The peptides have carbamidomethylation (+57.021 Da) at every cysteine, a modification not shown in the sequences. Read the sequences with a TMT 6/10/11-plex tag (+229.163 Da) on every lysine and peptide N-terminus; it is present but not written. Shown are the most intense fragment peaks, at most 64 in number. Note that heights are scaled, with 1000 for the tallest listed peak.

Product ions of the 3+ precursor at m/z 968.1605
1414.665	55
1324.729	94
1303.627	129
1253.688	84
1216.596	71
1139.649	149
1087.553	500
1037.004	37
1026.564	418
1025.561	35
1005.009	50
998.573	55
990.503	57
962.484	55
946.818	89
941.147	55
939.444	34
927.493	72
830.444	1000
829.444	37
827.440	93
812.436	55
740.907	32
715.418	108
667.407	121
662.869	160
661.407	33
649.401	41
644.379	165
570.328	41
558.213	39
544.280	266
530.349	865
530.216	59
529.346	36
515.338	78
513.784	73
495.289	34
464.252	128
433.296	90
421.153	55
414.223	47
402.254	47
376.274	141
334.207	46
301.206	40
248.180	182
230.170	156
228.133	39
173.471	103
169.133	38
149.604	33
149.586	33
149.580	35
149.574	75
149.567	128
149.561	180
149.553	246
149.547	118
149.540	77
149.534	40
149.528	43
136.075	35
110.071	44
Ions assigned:
376.274 y1
433.296 y2
530.349 y3
667.407 y4
334.207 y4++
827.440 y5
414.223 y5++
990.503 y6
1087.553 y7
544.280 y7++
1216.596 y8
1303.627 y9
1037.004 y16++
301.206 b1
402.254 b2
515.338 b3
644.379 b4
715.418 b5
830.444 b6
927.493 b7
1026.564 b8
1139.649 b9
1253.688 b10
1324.729 b11
649.401 y4-H2O
1414.665 y10-NH3
1005.009 y16-CH4SO++
812.436 b6-H2O
998.573 a8
946.818 p-CH4SO+++
962.484 p-NH3+++
228.133 int LN
421.153 int PYC
495.289 int PVLNA
558.213 int PYCH
110.071 immonium H
136.075 immonium Y
230.170 cleaved tag
Peptide: ATIEADPVLNAM[Oxidation]QSEPYCHPGK
Reliability: 90%
Formula: C120[13C]8H202N30[15N]2O40S2
Theoretical neutral mass: 2901.4407 Da
Precursor error: +6.5 ppm
Explained intensity: 73%
Bonds covered: 20 of 21
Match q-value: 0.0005
Source protein: Uncharacterized protein (CTHT_0003710, G0RZP6)
Position in protein: 267-288
Species: Chaetomium thermophilum

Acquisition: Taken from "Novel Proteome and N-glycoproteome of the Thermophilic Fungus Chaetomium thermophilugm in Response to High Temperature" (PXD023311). Sample species: Thermochaetoides thermophila. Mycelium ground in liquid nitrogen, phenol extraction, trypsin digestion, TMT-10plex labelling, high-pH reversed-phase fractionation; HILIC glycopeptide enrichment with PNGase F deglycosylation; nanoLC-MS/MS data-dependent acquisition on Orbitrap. Conditions of this sample: strain: CGMCC 3.17990; material: mycelium; medium: CCM medium; time: 3 days growth; temperature: 30, 50 and 55 °C mixed in one TMT set; fraction: 16. Protease: trypsin. Instrument used: Q Exactive Plus. Fragmentation used: HCD.